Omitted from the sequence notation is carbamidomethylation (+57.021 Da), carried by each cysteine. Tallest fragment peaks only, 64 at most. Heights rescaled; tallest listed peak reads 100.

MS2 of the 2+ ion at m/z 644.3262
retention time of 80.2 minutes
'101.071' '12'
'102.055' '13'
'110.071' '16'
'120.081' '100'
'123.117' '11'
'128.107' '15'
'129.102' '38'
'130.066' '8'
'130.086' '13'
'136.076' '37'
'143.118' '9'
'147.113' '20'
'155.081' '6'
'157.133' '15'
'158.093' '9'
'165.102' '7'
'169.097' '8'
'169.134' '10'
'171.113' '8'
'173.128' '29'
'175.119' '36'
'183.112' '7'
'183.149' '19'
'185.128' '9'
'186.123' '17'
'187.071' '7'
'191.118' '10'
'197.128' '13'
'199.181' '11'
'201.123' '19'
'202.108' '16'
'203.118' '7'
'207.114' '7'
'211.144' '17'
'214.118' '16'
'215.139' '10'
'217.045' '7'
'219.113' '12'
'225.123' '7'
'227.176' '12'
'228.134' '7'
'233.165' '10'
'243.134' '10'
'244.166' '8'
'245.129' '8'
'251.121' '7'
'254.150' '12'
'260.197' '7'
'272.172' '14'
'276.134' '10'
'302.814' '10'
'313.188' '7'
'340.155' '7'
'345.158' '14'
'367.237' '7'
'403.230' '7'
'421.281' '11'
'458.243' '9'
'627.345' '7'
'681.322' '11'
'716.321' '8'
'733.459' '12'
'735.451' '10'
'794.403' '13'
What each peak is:
mz,ion
101.071,imm. Q
120.081,imm. F
136.076,imm. Y
158.093,y1-NH3
175.119,y1
191.118,a2
219.113,b2
403.230,y3
681.322,y5
794.403,y6
Peptide: FAFQLYDLDR, highly likely
Chemical formula: C61H86N14O17
Theoretical neutral mass: 1286.6295 Da
Cleavages seen: 5 of 9
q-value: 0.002
Species: Mus musculus
Observed mass: 1286.638 Da
Order taken from the database: F1-A2, F3-Q4, Y6-D7, L8-D9

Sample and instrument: The sample derives from Mus musculus. The sample: strain: C57BL/6; material: jejunum enterocytes. The protein sample was treated with trypsin for digestion. Fragmentation | HCD.